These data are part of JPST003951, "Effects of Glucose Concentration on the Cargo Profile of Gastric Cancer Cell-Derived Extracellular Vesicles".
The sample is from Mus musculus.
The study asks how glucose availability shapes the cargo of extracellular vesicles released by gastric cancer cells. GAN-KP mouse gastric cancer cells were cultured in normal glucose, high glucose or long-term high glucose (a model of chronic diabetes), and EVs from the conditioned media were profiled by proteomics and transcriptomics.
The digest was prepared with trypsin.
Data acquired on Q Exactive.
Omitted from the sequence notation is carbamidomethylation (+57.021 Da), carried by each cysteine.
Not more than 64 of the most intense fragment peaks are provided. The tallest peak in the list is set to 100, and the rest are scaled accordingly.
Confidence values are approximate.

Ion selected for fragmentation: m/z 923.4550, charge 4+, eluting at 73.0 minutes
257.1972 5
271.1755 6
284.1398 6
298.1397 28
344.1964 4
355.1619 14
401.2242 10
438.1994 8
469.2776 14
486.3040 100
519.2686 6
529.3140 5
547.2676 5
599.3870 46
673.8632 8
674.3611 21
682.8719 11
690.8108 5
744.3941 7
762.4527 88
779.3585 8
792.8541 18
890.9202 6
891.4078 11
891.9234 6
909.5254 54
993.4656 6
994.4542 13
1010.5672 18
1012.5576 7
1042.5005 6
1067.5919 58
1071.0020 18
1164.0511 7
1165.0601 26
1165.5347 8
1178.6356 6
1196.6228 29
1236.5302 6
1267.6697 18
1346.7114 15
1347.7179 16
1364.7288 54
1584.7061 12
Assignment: KKPWM(ox)TFCSSEWPVFGVGWPAEGTFYLPTIR (0.90)
Calculated monoisotopic mass: 3689.7840 Da
Matched intensity: 85%
Bond coverage: 14 of 30
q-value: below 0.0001
Protein: LOC72520 protein (LOC72520, Q811J2)
Protein positions: 81-111
Order not shown by the fragments: P3-W12, P13-V14, F15-V17, P28-R31
Interpreted peaks:
b2: 257.1972
y2-NH3: 271.1755
int(PW): 284.1398
int(PAE): 298.1397
int(PVF): 344.1964
int(PAEG): 355.1619
y4-NH3: 469.2776
y4: 486.3040
y5: 599.3870
y12-H2O^2: 673.8632
y12-NH3^2: 674.3611
y12^2: 682.8719
b11-H2O^2: 690.8108
y6: 762.4527
b12^2: 792.8541
b14^2: 890.9202
y7: 909.5254
y8: 1010.5672
b17^2: 1042.5005
y9: 1067.5919
b18^2: 1071.0020
b19^2: 1164.0511
b9-NH3: 1165.5347
y10-H2O: 1178.6356
y10: 1196.6228
y11: 1267.6697
y12-H2O: 1346.7114
y12-NH3: 1347.7179
y12: 1364.7288
b12: 1584.7061